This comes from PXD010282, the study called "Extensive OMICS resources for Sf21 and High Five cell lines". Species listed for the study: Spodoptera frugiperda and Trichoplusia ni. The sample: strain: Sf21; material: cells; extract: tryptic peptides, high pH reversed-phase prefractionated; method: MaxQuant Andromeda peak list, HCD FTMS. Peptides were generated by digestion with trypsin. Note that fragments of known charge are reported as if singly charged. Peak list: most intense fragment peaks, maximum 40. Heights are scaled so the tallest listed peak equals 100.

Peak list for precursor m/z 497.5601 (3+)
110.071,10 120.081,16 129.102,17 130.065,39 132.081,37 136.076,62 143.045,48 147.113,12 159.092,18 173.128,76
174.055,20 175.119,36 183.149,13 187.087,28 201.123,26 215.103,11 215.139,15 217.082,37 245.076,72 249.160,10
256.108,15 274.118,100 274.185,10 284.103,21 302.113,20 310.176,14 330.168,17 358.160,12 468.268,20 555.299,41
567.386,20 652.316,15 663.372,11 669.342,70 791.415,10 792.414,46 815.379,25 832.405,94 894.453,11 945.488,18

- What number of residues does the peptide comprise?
  12 residues.

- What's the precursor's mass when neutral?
  1489.658 Da, obtained as 3 × (m/z − 1.00728).

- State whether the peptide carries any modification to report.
  No, nothing to report.

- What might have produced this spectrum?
  1. DWDEIYNSGHVR (almost certain, 99%)

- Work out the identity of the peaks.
  175.119 = y1, 274.185 = y2, 468.268 = y4, 555.299 = y5, 669.342 = y6, 832.405 = y7, 945.488 = y8, 302.113 = b2, 652.316 = y6-17, 815.379 = y7-17, 284.103 = b2-18, 274.118 = a2, 217.082 = DE-28 internal, 245.076 = DE internal, 358.160 = DEI internal, 110.071 = immonium H, 136.076 = immonium Y, 159.092 = immonium W